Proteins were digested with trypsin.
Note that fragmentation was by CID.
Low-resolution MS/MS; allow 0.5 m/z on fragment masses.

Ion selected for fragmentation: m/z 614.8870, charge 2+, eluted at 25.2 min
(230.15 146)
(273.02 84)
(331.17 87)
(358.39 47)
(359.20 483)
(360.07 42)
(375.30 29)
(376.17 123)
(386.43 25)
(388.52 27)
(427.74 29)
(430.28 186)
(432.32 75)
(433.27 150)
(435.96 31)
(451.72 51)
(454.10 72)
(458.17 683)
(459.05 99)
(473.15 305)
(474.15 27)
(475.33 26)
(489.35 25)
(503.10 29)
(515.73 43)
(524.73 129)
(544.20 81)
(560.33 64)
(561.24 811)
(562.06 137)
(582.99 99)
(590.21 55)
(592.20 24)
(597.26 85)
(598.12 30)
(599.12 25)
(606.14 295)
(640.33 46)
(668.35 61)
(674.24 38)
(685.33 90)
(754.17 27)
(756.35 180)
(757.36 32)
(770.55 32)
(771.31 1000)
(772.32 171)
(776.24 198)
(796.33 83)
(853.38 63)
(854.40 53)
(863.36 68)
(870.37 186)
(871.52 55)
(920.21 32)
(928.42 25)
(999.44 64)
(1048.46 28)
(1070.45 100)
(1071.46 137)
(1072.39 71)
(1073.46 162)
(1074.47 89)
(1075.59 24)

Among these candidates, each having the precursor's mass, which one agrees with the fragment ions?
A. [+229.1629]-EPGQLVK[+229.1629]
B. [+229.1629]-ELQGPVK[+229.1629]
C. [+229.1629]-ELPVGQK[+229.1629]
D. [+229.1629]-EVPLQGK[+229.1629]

Candidate D. How many b and y ions does each candidate match? 8 for A, 8 for B, 9 for C and 13 for D.

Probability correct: 95%
Peak labels:
y5 771.31
y3 561.24
b2 458.17
b1 359.20
y6 870.37
a2 430.28
y5 isotope 772.32
y2 433.27
y3 isotope 562.06
y1 376.17
b2 isotope 459.05
a1 331.17
b5 796.33
y3-NH3 544.20
b4 668.35
y6 isotope 871.52
a4 640.33
b1 isotope 360.07
y4 674.24